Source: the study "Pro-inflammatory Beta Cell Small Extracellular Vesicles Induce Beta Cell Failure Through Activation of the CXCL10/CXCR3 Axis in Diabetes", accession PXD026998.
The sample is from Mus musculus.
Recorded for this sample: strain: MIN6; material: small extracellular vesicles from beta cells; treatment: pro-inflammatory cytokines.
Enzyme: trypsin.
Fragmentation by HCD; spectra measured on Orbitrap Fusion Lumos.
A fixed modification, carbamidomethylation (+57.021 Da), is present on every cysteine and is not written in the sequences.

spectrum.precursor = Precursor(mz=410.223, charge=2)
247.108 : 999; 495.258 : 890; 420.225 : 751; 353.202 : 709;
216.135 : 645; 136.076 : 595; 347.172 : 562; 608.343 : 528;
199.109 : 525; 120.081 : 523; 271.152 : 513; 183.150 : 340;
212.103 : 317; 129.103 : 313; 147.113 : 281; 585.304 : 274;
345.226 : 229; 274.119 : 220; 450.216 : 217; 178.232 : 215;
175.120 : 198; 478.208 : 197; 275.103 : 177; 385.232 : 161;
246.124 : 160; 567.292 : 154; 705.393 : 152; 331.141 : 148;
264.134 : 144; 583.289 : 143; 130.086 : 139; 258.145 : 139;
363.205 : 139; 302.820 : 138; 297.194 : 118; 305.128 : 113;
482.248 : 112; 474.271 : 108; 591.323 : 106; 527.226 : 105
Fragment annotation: 147.113 = y1 +K, 495.258 = y4 +GYQ, 608.343 = y5 +L, 705.393 = y6 +P, 353.202 = y6++, 212.103 = b3 +GGP, 129.103 = y1-H2O, 130.086 = y1-NH3, 258.145 = y2-NH3, 420.225 = y3-H2O, 136.076 = imm(Y)
Interpretation: GGPLGYQK, probability 0.99
Mods: none
Share of listed intensity explained: 39%
From protein: ADAMTS-like protein 4 (Adamtsl4, Q80T21)
Position in protein: 459-466
Organism: Mus musculus
Precursor neutral mass: 818.431 Da